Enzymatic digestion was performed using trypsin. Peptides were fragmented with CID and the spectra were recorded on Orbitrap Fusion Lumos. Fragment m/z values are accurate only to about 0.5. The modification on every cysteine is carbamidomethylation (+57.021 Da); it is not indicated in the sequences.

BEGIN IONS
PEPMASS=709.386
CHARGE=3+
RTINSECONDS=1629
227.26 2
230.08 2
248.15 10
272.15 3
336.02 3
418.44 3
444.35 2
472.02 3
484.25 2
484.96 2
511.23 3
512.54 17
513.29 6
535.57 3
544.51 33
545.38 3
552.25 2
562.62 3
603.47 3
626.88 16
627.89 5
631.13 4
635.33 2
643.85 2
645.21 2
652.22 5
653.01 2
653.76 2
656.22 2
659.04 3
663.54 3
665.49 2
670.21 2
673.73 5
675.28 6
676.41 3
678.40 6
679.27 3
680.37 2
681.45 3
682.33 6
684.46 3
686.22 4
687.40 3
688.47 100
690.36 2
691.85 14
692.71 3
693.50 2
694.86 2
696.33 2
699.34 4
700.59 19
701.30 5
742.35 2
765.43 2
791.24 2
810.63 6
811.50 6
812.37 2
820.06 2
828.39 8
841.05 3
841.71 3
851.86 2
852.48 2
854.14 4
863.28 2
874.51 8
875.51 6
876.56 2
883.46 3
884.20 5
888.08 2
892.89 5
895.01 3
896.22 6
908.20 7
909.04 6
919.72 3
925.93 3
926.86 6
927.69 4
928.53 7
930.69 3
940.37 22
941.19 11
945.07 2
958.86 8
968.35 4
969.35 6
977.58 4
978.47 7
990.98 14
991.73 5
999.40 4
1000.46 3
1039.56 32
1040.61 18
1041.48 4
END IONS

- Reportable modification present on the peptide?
  Yes, it carries oxidation on M17.

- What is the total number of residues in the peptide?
  Number of residues: 21.

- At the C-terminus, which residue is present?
  K, that is, lysine.

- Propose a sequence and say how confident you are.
  TAVAEGGRPAEGRPVLM(ox)GITK (confidence 99%)

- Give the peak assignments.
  {"544.51": "y10 2+", "1039.56": "b11", "940.37": "b19 2+", "1040.61": "b11 isotope", "626.88": "b13 2+", "990.98": "b20 2+", "248.15": "y2", "828.39": "y16 2+", "874.51": "y8", "678.40": "y6", "272.15": "b3", "679.27": "y6 isotope", "742.35": "b8"}

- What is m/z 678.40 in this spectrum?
  m/z: 678.40 | Ion: y6 | Description: the last 6 residues (LMGITK), charge 1+

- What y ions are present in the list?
  y2, y6, y8, y10 and y16.

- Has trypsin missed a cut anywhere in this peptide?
  There are none.

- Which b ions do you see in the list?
  b3, b8, b11, b13, b19 and b20.